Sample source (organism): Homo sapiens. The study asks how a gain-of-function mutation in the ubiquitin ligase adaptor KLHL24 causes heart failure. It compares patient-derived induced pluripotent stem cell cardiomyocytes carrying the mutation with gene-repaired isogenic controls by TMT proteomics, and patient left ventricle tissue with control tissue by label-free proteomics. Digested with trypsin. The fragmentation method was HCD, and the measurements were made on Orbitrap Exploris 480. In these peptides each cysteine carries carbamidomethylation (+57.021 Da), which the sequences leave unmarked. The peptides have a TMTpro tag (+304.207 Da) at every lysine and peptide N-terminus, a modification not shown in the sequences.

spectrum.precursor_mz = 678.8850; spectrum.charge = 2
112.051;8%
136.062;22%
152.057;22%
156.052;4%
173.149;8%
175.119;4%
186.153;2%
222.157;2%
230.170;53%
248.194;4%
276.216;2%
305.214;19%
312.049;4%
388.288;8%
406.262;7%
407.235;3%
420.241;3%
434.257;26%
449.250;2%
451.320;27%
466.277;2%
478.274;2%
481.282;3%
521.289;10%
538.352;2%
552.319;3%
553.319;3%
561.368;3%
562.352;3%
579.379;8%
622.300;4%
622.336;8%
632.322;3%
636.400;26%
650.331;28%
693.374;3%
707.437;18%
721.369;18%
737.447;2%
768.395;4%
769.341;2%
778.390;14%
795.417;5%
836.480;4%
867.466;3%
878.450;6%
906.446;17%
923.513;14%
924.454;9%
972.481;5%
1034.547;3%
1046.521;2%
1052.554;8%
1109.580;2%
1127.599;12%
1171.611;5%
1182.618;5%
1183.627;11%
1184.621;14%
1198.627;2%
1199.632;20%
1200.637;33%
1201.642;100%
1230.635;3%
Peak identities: y1 at 451.320, y2 at 579.379, y3 at 636.400, y4 at 707.437, y5 at 836.480, y6 at 923.513, b1 at 434.257, b2 at 521.289, b3 at 650.331, b4 at 721.369, b5 at 778.390, b6 at 906.446, y2-H2O at 561.368, y2-NH3 at 562.352, b3-H2O at 632.322, a1 at 406.262, a3 at 622.336, a4 at 693.374, a6 at 878.450, intact tag at 305.214
Potential peptides:
#1 ESEAGQK	99%
Molecular formula: C45[13C]14H99N11[15N]4O20; Calculated monoisotopic mass: 1355.7542 Da; Precursor error: +0.9 ppm; Intensity explained: 38%; Bonds covered: 6 of 6; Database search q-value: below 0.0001; Taxon: Homo sapiens; Measured neutral mass: 1355.755 Da; Order not shown by the fragments: none